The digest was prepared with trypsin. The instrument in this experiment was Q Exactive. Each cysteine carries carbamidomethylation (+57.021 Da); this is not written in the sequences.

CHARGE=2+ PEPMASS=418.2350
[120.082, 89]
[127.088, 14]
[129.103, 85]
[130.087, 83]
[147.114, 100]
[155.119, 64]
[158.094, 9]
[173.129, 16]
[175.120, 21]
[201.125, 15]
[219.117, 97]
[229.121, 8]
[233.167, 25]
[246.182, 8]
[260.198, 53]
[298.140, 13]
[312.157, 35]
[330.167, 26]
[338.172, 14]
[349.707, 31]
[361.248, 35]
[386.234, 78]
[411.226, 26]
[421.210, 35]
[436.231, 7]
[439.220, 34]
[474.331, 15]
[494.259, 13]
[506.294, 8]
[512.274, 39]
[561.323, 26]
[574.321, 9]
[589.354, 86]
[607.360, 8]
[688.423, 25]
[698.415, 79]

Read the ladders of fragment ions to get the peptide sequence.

The precursor appears at m/z 418.2350 with charge 2+; its neutral mass is 834.455 Da.

y series, C-terminal residue first, counted from water plus a proton (19.018):
y1 147.114: +128.096 = K
y2 260.198: +113.084 = L/I
y3 361.248: +101.050 = T
y4 474.331: +113.083 = L/I
y5 589.354: +115.023 = D
y6 688.423: +99.069 = V
Difference between MH+ and the last y ion: 147.04 = M(+15.99)

The peptide matched here is M[Oxidation]VDLTLK; its mass is calculated as 834.452 Da. The masses do not tell L from I, so that choice is not read from the ladders.

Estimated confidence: high
Explained peaks:
y1-H2O+	129.103
y1-NH3+	130.087
y1+	147.114
a2+	219.117
y2+	260.198
b3-CH4SO+	298.140
DLT-H2O internal	312.157
DLT internal	330.167
y3+	361.248
parent-CH4SO++	386.234
b4-CH4SO+	411.226
y4+	474.331
b5-CH4SO+	512.274
y5+	589.354
y6+	688.423